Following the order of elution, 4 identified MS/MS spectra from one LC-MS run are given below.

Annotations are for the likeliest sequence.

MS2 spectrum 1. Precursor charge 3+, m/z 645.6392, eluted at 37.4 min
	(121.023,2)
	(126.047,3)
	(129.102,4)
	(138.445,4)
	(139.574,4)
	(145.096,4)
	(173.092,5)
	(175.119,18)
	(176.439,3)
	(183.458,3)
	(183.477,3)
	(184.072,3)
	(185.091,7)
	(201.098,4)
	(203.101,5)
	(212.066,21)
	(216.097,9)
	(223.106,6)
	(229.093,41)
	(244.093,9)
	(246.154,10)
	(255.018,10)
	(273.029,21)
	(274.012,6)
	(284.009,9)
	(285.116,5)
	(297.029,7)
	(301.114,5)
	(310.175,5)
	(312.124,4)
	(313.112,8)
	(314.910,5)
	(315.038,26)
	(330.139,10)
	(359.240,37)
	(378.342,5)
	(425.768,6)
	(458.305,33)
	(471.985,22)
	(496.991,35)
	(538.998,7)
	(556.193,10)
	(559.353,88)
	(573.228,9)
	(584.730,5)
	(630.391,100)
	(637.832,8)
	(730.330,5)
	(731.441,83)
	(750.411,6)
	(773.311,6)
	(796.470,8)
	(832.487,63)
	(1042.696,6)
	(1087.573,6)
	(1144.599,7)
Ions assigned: y(1) = 175.119 | y(2) = 246.154 | y(3) = 359.240 | y(4) = 458.305 | y(5) = 559.353 | y(6) = 630.391 | y(7) = 731.441 | y(8) = 832.487 | b(2) = 229.093 | b(3) = 330.139 | b(5) = 573.228 | b(7) = 773.311 | y(11)-H2O = 1087.573 | y(12)-H2O = 1144.599 | b(2)-NH3 = 212.066 | b(3)-NH3 = 313.112 | b(5)-NH3 = 556.193 | a(2) = 201.098 | int(TA-CO) = 145.096 | int(TA) = 173.092 | int(TT-H2O) = 185.091 | int(TT) = 203.101 | int(NT) = 216.097 | int(NE) = 244.093 | int(AGDG) = 301.114
Peptide call: NNTNEEAGDGTTTATVLAR 0.99

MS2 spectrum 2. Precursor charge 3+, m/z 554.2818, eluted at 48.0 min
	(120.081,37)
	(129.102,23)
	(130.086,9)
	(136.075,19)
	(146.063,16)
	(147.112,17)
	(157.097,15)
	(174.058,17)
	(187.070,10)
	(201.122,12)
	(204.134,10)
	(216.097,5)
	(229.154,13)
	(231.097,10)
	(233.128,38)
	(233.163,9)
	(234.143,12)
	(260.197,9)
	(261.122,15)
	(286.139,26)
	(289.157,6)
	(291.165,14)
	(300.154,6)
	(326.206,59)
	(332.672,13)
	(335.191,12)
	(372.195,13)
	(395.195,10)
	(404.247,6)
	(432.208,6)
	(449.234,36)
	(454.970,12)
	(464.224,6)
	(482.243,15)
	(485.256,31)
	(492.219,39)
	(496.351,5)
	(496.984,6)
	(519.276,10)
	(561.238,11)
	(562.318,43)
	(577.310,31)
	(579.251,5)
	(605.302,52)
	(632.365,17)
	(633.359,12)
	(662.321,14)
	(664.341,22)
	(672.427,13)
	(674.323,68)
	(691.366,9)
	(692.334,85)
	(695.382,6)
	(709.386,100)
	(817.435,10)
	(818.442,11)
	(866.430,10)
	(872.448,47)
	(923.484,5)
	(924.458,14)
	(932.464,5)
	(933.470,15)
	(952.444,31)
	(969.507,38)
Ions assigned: y(1) = 147.112 | y(2) = 234.143 | y(3) = 335.191 | y(4) = 449.234 | y(5) = 562.318 | y(6) = 709.386 | y(7) = 872.448 | y(8) = 969.507 | y(8)^2 = 485.256 | b(4) = 492.219 | b(5) = 605.302 | b(6) = 692.334 | b(7)^2 = 395.195 | b(8) = 952.444 | y(1)-H2O = 129.102 | y(1)-NH3 = 130.086 | y(4)-NH3 = 432.208 | b(6)-H2O = 674.323 | a(4) = 464.224 | a(5) = 577.310 | a(6) = 664.341 | a(8) = 924.458 | int(IS) = 201.122 | int(NT) = 216.097 | int(PY-CO) = 233.128 | int(PY) = 261.122 | imm(F) = 120.081 | imm(Y) = 136.075
Peptide call: DRGYISPYFINTSK 0.99

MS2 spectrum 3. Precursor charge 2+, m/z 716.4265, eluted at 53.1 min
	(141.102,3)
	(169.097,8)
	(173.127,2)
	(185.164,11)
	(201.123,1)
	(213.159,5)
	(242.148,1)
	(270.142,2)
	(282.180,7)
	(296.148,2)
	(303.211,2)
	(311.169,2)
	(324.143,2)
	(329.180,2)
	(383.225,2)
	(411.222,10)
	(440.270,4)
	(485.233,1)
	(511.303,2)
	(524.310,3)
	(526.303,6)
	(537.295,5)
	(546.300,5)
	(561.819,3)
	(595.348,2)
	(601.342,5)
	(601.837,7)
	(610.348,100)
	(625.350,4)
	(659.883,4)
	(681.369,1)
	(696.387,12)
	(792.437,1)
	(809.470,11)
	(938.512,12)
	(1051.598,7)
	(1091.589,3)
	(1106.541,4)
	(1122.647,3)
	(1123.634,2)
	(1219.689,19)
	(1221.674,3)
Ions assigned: y(2) = 303.211 | y(3) = 440.270 | y(4) = 511.303 | y(5) = 625.350 | y(6) = 696.387 | y(7) = 809.470 | y(8) = 938.512 | y(9) = 1051.598 | y(9)^2 = 526.303 | y(10) = 1122.647 | y(10)^2 = 561.819 | y(11) = 1219.689 | y(11)^2 = 610.348 | y(12)^2 = 659.883 | b(2) = 213.159 | y(7)-NH3 = 792.437 | y(11)-H2O^2 = 601.342 | y(11)-NH3^2 = 601.837 | a(2) = 185.164 | int(PA-CO) = 141.102 | int(PA) = 169.097 | int(PAL) = 282.180 | int(PALE) = 411.222
Peptide call: IVPALEIANAHRK 0.99

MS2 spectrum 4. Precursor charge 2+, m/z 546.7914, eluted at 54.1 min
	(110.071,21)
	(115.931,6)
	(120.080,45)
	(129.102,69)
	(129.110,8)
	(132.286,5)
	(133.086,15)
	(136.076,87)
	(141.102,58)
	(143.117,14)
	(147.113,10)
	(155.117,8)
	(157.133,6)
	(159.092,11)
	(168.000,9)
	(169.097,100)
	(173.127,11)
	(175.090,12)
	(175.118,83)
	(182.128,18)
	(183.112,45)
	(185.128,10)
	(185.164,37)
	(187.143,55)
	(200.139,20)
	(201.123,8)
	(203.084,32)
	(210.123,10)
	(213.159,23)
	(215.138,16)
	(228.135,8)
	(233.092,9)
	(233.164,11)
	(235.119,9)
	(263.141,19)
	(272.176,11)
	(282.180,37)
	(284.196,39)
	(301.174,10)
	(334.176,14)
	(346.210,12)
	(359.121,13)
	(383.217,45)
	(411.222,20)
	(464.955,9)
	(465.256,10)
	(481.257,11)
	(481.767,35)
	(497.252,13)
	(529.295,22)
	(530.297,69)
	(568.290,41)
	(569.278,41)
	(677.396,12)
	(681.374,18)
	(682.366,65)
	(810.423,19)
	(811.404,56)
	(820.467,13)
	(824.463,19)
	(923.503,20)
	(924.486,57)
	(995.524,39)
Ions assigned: y(1) = 175.118 | y(3) = 383.217 | y(5) = 569.278 | y(6) = 682.366 | y(7) = 811.404 | y(8) = 924.486 | y(9) = 995.524 | b(2) = 169.097 | b(3) = 282.180 | b(4) = 411.222 | a(2) = 141.102 | imm(H) = 110.071
Peptide call: PALEIAN[Deamidated]AHR 0.99

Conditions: The sample analysed here came from Homo sapiens. Spectra were acquired by HCD fragmentation.